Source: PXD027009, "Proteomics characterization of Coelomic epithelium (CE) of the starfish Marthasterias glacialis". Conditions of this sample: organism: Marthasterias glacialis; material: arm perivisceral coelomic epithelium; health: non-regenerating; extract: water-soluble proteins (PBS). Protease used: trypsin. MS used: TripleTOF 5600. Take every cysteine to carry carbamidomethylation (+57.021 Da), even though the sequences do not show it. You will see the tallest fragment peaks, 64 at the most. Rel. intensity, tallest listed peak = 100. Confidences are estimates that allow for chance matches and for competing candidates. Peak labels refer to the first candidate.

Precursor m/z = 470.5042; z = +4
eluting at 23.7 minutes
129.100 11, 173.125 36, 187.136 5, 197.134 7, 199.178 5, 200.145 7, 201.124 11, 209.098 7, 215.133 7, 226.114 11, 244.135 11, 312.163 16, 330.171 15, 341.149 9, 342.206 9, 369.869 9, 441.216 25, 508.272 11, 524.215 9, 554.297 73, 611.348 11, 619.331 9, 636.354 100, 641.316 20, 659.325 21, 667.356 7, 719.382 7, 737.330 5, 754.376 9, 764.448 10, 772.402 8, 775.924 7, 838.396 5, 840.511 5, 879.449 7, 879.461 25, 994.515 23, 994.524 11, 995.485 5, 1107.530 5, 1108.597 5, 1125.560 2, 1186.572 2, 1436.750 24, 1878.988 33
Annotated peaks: 636.354 y5; 764.448 y6 +K; 994.515 y8 +DD; 554.297 y9²⁺ +L; 369.869 y9³⁺; 1436.750 y12 +DTL; 201.124 b2 +TV; 330.171 b3 +E; 659.325 b6 +LDT; 772.402 b7 +L; 619.331 y5-NH3; 641.316 b6-H2O; 173.125 a2; 1878.988 parent
Sequence: TVELDTLLDDKPVQHR 0.99
Calculated monoisotopic mass: 1877.9847 Da | Precursor error: +1.6 ppm | Cleavages seen: 8 of 15 | Order not fixed by the main ion series: T1-V2, D5-T6, P12-R16